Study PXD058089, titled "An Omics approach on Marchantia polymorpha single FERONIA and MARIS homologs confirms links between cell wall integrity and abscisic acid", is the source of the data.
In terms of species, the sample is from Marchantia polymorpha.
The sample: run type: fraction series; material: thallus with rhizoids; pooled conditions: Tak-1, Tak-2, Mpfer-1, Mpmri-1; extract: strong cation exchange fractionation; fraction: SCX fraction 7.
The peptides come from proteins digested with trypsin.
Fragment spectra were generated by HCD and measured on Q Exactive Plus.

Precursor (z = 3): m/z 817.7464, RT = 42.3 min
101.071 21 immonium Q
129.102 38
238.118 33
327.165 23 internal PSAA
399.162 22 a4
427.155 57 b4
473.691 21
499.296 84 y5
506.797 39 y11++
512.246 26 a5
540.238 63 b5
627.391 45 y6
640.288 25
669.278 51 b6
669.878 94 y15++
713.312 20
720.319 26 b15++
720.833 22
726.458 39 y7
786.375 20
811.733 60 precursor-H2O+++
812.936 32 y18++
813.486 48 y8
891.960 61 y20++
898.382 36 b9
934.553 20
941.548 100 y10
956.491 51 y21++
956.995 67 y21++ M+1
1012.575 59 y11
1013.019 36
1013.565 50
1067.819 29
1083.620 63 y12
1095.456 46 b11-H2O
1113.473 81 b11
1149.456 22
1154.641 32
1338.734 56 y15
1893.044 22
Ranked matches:
1) SSDHLEGTASQPSAAAGASVKPVAGR, 99%
Calculated mass: 2450.2150 Da
Error: +1.0 ppm
Bonds covered: 13 of 25
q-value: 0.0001
Order taken from the database: S1-H4, G7-T8, S10-Q11, P12-A14, G17-A18, P22-R26